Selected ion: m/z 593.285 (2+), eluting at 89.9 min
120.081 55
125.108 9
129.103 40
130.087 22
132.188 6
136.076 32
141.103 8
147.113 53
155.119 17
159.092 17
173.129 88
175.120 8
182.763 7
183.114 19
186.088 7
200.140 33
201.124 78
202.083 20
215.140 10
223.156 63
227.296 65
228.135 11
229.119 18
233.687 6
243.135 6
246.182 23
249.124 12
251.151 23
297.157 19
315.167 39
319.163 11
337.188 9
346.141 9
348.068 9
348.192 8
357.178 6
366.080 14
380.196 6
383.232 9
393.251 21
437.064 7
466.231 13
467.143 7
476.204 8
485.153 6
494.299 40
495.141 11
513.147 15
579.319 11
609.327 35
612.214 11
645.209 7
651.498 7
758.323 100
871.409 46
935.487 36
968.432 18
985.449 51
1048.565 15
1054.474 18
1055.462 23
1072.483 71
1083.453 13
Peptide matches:
1. LSNLC[+45.9877]DTFVK | 99%
Modifications: methylthio (MMTS) blocking on C5; Formula: C51H84N12O16S2; Intensity explained: 66%; Bond coverage: 9 of 9; Measured neutral mass: 1184.555 Da; Order not fixed by the main ion series: none
Matched peaks: y6 at 758.323; a2 at 173.129; b2 at 201.124; y9 at 1072.483; immonium F at 120.081; y1 at 147.113; y8 at 985.449; y7 at 871.409; y4 at 494.299; y1-H2O at 129.103; b3 at 315.167; y5 at 609.327; internal NL-CO at 200.140; y2 at 246.182; y9-NH3 at 1055.462; y1-NH3 at 130.087; y3 at 393.251; internal SN at 202.083; b2-H2O at 183.114; b3-H2O at 297.157; y8-NH3 at 968.432; y9-H2O at 1054.474; internal C[+45.9877]DTF at 513.147; internal C[+45.9877]DT at 366.080; internal TF at 249.124; internal NL at 228.135; internal C[+45.9877]DT-H2O at 348.068; internal TFV at 348.192

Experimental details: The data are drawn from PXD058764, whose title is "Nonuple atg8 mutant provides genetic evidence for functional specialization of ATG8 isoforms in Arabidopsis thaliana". The origin of the sample is Arabidopsis thaliana. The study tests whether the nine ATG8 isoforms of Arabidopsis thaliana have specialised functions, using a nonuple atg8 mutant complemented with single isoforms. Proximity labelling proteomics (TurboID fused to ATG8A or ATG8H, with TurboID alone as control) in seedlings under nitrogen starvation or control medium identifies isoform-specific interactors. Cleavage enzyme: trypsin. Fragment spectra were generated by HCD and measured on Orbitrap Exploris 480.